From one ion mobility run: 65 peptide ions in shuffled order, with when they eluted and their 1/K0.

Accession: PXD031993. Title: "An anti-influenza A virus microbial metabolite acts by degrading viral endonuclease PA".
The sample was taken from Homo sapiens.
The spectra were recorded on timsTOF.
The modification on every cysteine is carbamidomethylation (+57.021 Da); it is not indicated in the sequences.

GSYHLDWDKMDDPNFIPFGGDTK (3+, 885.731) RT 70.0 min; 1/K0 = 0.987
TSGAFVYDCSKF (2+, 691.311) RT 46.5 min; 1/K0 = 0.980
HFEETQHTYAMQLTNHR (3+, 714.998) RT 21.9 min; 1/K0 = 0.973
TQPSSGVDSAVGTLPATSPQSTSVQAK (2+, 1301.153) RT 39.9 min; 1/K0 = 1.334
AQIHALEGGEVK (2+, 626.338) RT 17.5 min; 1/K0 = 0.970
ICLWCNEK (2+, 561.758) RT 39.6 min; 1/K0 = 0.884
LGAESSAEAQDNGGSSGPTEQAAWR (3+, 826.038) RT 43.8 min; 1/K0 = 0.955
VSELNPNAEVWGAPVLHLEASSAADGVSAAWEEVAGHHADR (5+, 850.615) RT 81.5 min; 1/K0 = 1.088
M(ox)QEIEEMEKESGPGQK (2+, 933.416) RT 18.5 min; 1/K0 = 1.139
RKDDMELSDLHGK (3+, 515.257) RT 13.3 min; 1/K0 = 0.832
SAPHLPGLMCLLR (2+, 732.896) RT 69.5 min; 1/K0 = 1.014
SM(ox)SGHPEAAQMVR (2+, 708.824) RT 10.2 min; 1/K0 = 0.972
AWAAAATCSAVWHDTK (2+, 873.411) RT 39.8 min; 1/K0 = 1.177
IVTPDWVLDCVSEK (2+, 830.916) RT 74.1 min; 1/K0 = 1.089
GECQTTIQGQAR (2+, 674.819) RT 9.2 min; 1/K0 = 0.959
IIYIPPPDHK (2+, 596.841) RT 16.9 min; 1/K0 = 0.939
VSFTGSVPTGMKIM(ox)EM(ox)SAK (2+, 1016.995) RT 60.3 min; 1/K0 = 1.190
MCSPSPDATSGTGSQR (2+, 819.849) RT 11.8 min; 1/K0 = 1.033
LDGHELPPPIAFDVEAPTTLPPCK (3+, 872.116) RT 73.9 min; 1/K0 = 0.990
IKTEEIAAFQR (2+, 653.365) RT 29.9 min; 1/K0 = 0.961
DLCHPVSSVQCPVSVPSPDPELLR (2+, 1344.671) RT 64.9 min; 1/K0 = 1.344
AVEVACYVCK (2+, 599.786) RT 32.2 min; 1/K0 = 0.902
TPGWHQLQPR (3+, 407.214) RT 23.2 min; 1/K0 = 0.760
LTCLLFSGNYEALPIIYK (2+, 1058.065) RT 85.0 min; 1/K0 = 1.224
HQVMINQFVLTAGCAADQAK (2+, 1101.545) RT 56.1 min; 1/K0 = 1.264
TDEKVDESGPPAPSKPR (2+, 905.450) RT 9.3 min; 1/K0 = 1.087
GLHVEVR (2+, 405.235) RT 14.2 min; 1/K0 = 0.802
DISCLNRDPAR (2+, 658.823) RT 17.6 min; 1/K0 = 0.950
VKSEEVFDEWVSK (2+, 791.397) RT 47.2 min; 1/K0 = 1.049
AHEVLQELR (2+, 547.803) RT 21.7 min; 1/K0 = 0.899
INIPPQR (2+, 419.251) RT 20.8 min; 1/K0 = 0.776
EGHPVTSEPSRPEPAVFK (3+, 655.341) RT 22.7 min; 1/K0 = 0.854
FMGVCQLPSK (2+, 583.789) RT 40.0 min; 1/K0 = 0.912
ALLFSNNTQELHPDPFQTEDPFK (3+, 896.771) RT 74.0 min; 1/K0 = 0.997
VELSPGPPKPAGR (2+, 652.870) RT 19.6 min; 1/K0 = 0.955
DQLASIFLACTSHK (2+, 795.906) RT 60.4 min; 1/K0 = 1.129
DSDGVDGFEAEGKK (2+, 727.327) RT 18.6 min; 1/K0 = 0.997
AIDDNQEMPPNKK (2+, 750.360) RT 11.1 min; 1/K0 = 1.029
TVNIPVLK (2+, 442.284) RT 32.8 min; 1/K0 = 0.818
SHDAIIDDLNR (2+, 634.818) RT 29.9 min; 1/K0 = 0.942
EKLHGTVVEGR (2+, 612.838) RT 7.8 min; 1/K0 = 0.943
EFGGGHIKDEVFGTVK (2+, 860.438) RT 38.7 min; 1/K0 = 1.111
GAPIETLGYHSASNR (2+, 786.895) RT 26.6 min; 1/K0 = 1.083
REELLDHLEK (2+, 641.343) RT 24.6 min; 1/K0 = 0.975
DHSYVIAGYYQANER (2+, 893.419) RT 37.1 min; 1/K0 = 1.089
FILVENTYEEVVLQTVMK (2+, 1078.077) RT 88.5 min; 1/K0 = 1.227
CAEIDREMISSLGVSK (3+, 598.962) RT 47.3 min; 1/K0 = 0.877
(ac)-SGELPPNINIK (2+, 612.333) RT 55.9 min; 1/K0 = 0.933
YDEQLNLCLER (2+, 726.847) RT 48.0 min; 1/K0 = 1.005
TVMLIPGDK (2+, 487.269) RT 40.5 min; 1/K0 = 0.832
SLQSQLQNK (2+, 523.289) RT 15.6 min; 1/K0 = 0.865
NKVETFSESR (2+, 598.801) RT 9.9 min; 1/K0 = 0.915
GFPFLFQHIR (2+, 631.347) RT 68.0 min; 1/K0 = 0.966
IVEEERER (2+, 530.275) RT 7.3 min; 1/K0 = 0.873
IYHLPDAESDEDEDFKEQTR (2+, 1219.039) RT 34.9 min; 1/K0 = 1.256
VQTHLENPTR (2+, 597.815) RT 10.0 min; 1/K0 = 0.921
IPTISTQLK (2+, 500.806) RT 37.8 min; 1/K0 = 0.858
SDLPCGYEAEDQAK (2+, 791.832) RT 24.8 min; 1/K0 = 1.017
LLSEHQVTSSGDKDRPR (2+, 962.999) RT 8.8 min; 1/K0 = 1.159
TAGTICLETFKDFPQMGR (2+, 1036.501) RT 64.8 min; 1/K0 = 1.249
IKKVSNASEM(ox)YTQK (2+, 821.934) RT 38.0 min; 1/K0 = 1.049
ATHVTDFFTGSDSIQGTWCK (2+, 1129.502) RT 59.8 min; 1/K0 = 1.239
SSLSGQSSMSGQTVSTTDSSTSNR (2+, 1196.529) RT 18.6 min; 1/K0 = 1.255
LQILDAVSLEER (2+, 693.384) RT 66.2 min; 1/K0 = 0.997
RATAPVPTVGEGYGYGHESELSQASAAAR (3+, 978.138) RT 37.1 min; 1/K0 = 1.176